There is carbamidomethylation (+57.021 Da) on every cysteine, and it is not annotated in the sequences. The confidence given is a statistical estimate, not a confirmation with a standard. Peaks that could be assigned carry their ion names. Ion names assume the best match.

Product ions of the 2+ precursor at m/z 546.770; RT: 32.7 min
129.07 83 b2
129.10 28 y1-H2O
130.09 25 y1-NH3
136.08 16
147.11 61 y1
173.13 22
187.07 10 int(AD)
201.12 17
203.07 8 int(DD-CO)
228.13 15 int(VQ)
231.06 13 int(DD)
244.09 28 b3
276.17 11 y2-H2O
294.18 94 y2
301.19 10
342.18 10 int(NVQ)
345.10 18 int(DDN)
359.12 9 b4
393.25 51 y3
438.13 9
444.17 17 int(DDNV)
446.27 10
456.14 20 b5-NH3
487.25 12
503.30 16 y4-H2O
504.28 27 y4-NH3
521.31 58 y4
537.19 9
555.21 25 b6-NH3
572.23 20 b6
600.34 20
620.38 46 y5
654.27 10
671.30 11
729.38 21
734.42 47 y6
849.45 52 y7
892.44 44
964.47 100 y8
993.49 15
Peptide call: GADDNVQVFK
Assignment confidence: 99%
Molecular formula: C47H73N13O17; Intensity explained: 80%; Bond coverage: 8 of 9; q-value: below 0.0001; Organism: Sulfurospirillum multivorans; Measured neutral mass: 1091.525 Da; Order not fixed by the main ion series: G1-A2
Likely interfering peptide: VTYELGEGPK, charge 2, m/z 546.78; its peaks: 201.12 -> b2 | 301.19 -> y3 | 487.25 -> y5 | 600.34 -> y6 | 729.38 -> y7 | 892.44 -> y8 | 993.49 -> y9

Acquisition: The study's record names Sulfurospirillum multivorans and Sulfurospirillum cavolei NBRC 109482. Sample details: material: cells; extract: crude extract, short SDS gel cleanup. Digestion protease: trypsin. Note that the data were acquired on Orbitrap Fusion with HCD fragmentation.